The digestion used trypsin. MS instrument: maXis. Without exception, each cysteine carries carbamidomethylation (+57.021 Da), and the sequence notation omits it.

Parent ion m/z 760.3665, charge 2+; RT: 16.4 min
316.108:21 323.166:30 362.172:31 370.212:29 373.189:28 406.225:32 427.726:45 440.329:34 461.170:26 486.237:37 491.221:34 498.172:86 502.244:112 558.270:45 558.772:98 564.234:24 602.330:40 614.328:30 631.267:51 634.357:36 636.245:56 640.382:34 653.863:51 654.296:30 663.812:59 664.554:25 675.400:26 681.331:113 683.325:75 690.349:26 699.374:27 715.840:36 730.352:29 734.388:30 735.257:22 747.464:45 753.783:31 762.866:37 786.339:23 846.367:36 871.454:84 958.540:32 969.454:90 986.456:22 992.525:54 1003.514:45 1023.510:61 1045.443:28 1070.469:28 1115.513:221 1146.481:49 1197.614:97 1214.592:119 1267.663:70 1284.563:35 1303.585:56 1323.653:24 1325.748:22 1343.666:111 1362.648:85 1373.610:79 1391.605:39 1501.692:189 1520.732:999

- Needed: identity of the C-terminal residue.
  Lysine (K)

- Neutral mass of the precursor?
  1518.718 Da, where the mass equals 2 times (m/z − 1.00728).

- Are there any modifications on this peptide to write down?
  No, nothing to report.

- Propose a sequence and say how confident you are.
  ASFVDEHTVCGVAK [firm]

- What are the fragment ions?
  FVD internal = 362.17, y10²⁺ = 558.27, b6-H2O = 631.27, y12²⁺ = 681.33, y13-H2O²⁺ = 715.84, y7 = 734.39, b7 = 786.34, y8 = 871.45, b9 = 986.46, y10 = 1115.51, b10 = 1146.48, y11 = 1214.59, b12-H2O = 1284.56, y12-H2O = 1343.67, b13 = 1373.61

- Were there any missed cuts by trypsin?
  Count: 0.

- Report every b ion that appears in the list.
  b7, b9, b10 and b13.